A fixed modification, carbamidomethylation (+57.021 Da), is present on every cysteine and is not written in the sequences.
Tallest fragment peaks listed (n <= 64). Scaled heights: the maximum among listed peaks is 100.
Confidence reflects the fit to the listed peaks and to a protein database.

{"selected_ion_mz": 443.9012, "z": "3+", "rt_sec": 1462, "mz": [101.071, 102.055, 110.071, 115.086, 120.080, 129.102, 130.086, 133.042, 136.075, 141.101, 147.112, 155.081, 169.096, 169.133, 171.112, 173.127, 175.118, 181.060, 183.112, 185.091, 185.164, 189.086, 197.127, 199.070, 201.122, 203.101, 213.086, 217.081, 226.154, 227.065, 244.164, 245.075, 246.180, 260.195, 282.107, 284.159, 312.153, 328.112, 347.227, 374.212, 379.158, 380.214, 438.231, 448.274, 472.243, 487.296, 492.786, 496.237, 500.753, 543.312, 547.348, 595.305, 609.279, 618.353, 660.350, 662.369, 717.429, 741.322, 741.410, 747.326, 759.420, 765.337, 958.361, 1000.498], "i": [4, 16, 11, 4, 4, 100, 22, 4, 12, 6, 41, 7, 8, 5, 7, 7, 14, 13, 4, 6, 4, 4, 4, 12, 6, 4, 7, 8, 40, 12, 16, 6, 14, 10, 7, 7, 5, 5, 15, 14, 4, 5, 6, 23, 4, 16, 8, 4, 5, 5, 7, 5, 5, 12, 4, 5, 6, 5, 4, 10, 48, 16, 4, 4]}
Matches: {"EDTPKPDVTTVK": "99%"}
Modified residues: none
Molecular formula: C57H96N14O22
Error: -0.4 ppm
Intensity explained: 51%
Source protein: THUMP domain-containing protein 1 (THUMPD1, A0A671TQC2)
Residues: 262-273
Organism: Sparus aurata
Precursor neutral mass: 1328.682 Da
Identified fragments: 147.112: y1 | 246.180: y2 | 347.227: y3 | 448.274: y4 | 662.369: y6 | 759.420: y7 | 380.214: y7++ | 492.786: y9++ | 543.312: y10++ | 245.075: b2 | 129.102: y1-H2O | 130.086: y1-NH3 | 741.410: y7-H2O | 227.065: b2-H2O | 328.112: b3-H2O | 765.337: b7-H2O | 102.055: a1 | 217.081: a2 | 312.153: internal-PDV | 438.231: internal-PKPD

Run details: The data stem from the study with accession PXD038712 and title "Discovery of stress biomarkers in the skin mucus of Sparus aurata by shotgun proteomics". The sample derives from Sparus aurata. The sample: material: skin mucus; treatment: hypoxia. The proteins had been digested by trypsin. Instrument: Q Exactive.